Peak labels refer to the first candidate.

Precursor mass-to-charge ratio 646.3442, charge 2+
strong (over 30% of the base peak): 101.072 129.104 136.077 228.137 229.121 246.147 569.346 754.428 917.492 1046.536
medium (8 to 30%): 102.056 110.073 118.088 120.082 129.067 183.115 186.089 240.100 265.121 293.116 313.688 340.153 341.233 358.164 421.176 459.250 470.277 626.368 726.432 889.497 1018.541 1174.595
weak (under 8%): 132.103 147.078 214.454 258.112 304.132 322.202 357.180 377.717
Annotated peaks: y(1) 118.088, y(2) 246.147, b(3) 341.233, b(4) 470.277, b(5) 569.346, b(6) 626.368, b(6)²⁺ 313.688, b(7) 754.428, b(7)²⁺ 377.717, b(8) 917.492, b(8)²⁺ 459.250, b(9) 1046.536, b(10) 1174.595, y(2)-H2O 228.137, y(2)-NH3 229.121, y(3)-H2O 357.180, y(3)-NH3 358.164, a(7) 726.432, a(8) 889.497, a(9) 1018.541, int(GQ) 186.089, int(EQ-H2O) 240.100, int(EQ) 258.112, int(YE-CO) 265.121, int(YE) 293.116, int(QYE) 421.176, Q immonium 101.072, E immonium 102.056, Y immonium 136.077
Proposed peptide: RLAEVGQYEQV (0.99)
Formula: C56H90N16O19
Explained intensity: 84%
Bonds covered: 8 of 10
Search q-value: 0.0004
Neutral mass: 1290.674 Da
Stretches of unproven order: R1-A3

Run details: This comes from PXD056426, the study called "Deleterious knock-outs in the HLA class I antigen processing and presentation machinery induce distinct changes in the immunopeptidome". The sample analysed here came from Homo sapiens. Sample conditions: strain: HAP1; material: cultured cells; extract: HLA class I immunopeptides (W6/32 immunoprecipitation). These peptides were analyzed without prior protease digestion. Precursors were fragmented using HCD; instrument: Q Exactive HF.